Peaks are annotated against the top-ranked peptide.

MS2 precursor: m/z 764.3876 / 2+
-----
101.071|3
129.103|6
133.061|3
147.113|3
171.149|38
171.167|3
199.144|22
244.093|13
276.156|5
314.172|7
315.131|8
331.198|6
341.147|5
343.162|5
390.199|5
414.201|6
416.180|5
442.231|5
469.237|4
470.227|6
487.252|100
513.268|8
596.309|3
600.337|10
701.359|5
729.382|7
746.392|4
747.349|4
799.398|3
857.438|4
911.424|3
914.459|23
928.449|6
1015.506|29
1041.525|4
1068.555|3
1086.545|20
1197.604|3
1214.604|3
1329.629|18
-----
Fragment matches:
* 147.113 = y1
* 276.156 = y2
* 390.199 = y3
* 487.252 = y4
* 600.337 = y5
* 729.382 = y6
* 857.438 = y7
* 914.459 = y8
* 1015.506 = y9
* 1086.545 = y10
* 1214.604 = y11
* 1329.629 = y12
* 199.144 = b2
* 314.172 = b3
* 442.231 = b4
* 513.268 = b5
* 799.398 = b8
* 1041.525 = b10
* 129.103 = y1-H2O
* 469.237 = y4-H2O
* 470.227 = y4-NH3
* 596.309 = b6-H2O
* 171.149 = a2
* 244.093 = internal DQ
* 315.131 = internal DQA
* 341.147 = internal PNE
* 343.162 = internal VDQ
* 414.201 = internal VDQA
* 416.180 = internal DQAT
* 101.071 = immonium Q
Peptide matches:
* VVDQATGQEIPNEK (prob. 99%)
PTMs: none | Calculated monoisotopic mass: 1526.7577 Da | Intensity explained: 91% | Cleavages seen: 12 of 13 | Order not fixed by the main ion series: none

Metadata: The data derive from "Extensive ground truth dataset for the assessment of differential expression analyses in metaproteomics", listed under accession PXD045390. Protease: trypsin. Data were collected with HCD fragmentation on Orbitrap Exploris 480.